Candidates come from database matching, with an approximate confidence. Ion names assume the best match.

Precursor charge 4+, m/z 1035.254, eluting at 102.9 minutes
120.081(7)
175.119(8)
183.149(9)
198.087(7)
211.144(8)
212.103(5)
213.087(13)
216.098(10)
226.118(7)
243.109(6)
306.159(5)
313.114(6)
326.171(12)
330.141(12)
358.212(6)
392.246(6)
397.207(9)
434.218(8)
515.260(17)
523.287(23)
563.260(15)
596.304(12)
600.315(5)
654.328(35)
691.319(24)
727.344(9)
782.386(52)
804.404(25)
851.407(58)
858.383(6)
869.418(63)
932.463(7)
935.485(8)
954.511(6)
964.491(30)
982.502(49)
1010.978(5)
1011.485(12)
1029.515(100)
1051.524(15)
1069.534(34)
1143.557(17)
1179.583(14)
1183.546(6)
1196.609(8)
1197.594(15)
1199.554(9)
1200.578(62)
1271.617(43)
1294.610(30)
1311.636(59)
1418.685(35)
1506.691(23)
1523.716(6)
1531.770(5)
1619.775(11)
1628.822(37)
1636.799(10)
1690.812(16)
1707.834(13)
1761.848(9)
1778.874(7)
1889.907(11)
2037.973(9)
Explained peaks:
y1 +R 175.119
y2 +M 306.159
y3 +Q 434.218
y4 +E 563.260
y5 +Q 691.319
y6 +L 804.404
y7 +Q 932.463
y8 +P 1029.515
y8++ 515.260
y9 +N 1143.557
y10 +G 1200.578
y11 +A 1271.617
y12 +F 1418.685
y13 +L 1531.770
y14 +P 1628.822
b1 +(tmtpro)-S 392.246
b2 +M 523.287
b3 +M 654.328
b4 +Q 782.386
b5 +S 869.418
b6 +L 982.502
b7 +S 1069.534
b8 +Q 1197.594
b9 +N 1311.636
b11 +PD 1523.716
b12 +L 1636.799
b13 +A 1707.834
b14 +A 1778.874
b16 +QM 2037.973
y10-NH3 1183.546
b5-H2O 851.407
b6-H2O 964.491
b7-H2O 1051.524
b8-H2O 1179.583
b9-NH3 1294.610
b11-NH3 1506.691
b12-NH3 1619.775
b13-NH3 1690.812
b14-NH3 1761.848
b15-NH3 1889.907
a6 954.511
int PL-CO 183.149
int QS-H2O 198.087
int PL 211.144
int NP 212.103
int PD 213.087
int QS 216.098
int PQ 226.118
int QN 243.109
int PDL 326.171
int SQN 330.141
int PLF 358.212
int PDLA 397.207
int PQLQE 596.304
int PLFAGN 600.315
Imm-F 120.081
Candidates:
  (tmtpro)-SMMQSLSQNPDLAAQMMLNNPLFAGNPQLQEQMR 99%
Modified residues: a TMTpro tag on the N-terminus
Elemental formula: C168[13C]7H286N48[15N]2O55S5
Calculated monoisotopic mass: 4136.9899 Da
Matched intensity: 95%
Backbone bonds with an ion: 28 of 33
Precursor neutral mass: 4136.987 Da

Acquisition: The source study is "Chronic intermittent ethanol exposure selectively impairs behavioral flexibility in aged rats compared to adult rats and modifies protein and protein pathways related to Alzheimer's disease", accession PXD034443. Sampled organism(s): Rattus norvegicus. Experimental condition: material: hippocampus; time: young adult (8 weeks old at start); tmt mix: ethanol gavage and water gavage rats; fraction: 13. Digested with trypsin. The peptides were measured on Q Exactive HF.